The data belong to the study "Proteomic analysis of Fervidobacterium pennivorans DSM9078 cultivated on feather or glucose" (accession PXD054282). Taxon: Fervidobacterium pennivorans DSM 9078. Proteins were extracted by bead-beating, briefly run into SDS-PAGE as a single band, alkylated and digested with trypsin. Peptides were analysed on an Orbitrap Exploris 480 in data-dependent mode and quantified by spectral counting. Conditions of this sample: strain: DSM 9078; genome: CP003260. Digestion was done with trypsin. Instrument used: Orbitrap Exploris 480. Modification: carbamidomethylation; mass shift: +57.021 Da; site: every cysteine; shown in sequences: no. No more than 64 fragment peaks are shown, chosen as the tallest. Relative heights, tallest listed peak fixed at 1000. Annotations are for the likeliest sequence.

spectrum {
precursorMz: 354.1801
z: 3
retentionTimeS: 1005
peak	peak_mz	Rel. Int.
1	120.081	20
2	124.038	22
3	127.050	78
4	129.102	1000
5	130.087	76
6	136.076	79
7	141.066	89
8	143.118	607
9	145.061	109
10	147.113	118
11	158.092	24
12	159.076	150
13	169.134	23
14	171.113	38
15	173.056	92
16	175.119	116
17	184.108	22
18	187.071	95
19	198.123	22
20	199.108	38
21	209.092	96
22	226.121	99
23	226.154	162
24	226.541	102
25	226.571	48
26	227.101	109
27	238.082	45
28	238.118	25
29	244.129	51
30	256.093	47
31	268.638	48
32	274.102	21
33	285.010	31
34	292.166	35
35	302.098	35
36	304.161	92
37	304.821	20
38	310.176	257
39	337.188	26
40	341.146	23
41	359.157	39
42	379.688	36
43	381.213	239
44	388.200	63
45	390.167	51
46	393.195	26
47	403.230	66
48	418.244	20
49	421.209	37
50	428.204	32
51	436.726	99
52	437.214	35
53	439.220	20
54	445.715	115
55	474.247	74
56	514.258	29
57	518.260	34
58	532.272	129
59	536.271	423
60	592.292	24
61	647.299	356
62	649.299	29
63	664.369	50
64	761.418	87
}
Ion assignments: 143.118 [a2] | 158.092 [y1-NH3] | 171.113 [b2] | 175.119 [y1] | 199.108 [b4-NH3++] | 304.161 [y2] | 359.157 [int DKD] | 379.688 [y6-NH3++] | 388.200 [y6++] | 403.230 [y3] | 445.715 [y7++] | 514.258 [y4-H2O] | 532.272 [y4] | 647.299 [y5]
Candidate peptides:
- GIDKDEVER	almost certain, 99%
Formula: C43H73N13O18
Error: -1.1 ppm
Protein: Elongation factor Tu (tuf, H9UD99)